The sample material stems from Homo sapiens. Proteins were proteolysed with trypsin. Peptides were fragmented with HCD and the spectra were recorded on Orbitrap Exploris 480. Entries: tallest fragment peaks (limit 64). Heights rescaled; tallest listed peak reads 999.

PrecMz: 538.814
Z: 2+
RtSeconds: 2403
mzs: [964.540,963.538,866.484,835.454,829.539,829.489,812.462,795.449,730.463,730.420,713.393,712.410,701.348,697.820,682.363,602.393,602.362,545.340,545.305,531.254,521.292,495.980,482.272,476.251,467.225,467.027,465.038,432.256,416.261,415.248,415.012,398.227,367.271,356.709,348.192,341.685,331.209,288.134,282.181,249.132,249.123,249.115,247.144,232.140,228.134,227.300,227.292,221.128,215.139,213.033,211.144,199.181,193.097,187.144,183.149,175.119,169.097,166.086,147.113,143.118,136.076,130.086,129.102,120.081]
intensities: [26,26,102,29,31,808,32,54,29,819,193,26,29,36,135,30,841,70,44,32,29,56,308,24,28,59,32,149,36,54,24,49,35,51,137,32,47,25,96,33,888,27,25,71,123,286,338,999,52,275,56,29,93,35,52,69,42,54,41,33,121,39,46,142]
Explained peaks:
mz,ion
175.119,y(1) +R
416.261,y(3) +QL
545.305,y(4) +E
682.363,y(5) +H
341.685,y(5)++
795.449,y(6) +I
398.227,y(6)++
866.484,y(7) +A
963.538,y(8) +P
482.272,y(8)++
211.144,b(2) +LP
282.181,b(3) +A
183.149,a(2)
964.540,y(8) isotope
Match: LPAIHEQLR [strong, 90%]
PTMs: none; Molecular formula: C48H81N15O13; Bond coverage: 7 of 8; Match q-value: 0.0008; Taxon: Homo sapiens; Observed mass: 1075.613 Da; Termini: one end was not made by the enzyme